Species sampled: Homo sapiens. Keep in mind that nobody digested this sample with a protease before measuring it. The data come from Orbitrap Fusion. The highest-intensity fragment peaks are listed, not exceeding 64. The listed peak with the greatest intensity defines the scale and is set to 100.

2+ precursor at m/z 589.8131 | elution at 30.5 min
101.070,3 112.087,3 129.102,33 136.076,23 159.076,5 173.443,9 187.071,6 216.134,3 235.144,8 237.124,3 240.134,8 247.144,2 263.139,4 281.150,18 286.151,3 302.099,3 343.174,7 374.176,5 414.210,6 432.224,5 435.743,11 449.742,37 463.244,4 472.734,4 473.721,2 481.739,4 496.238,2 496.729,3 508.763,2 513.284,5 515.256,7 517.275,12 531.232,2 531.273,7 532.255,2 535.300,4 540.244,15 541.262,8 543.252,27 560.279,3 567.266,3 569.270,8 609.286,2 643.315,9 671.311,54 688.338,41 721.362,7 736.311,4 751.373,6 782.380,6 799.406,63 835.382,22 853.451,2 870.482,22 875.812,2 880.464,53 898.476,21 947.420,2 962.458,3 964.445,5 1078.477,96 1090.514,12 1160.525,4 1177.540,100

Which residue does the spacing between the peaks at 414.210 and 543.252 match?
The gap equals 129.042 and corresponds to glutamate (E), which has a residue mass of 129.043.

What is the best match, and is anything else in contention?
1. REQEQKVYV - 99%

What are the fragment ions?
799.406 b6; 671.311 b5; 880.464 b7-H2O; 449.742 b7^2; 543.252 b4; 136.076 immonium Y; 870.482 a7; 898.476 b7; 281.150 y2; 643.315 a5; 515.256 a4; 531.273 b8^2; 414.210 b3; 782.380 b6-NH3; 263.139 y2-H2O; 101.070 immonium Q; 286.151 b2; 112.087 immonium R-NH3

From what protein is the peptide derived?
NADPH-dependent diflavin oxidoreductase 1 (NDOR1, Q9UHB4), residues 516 to 524.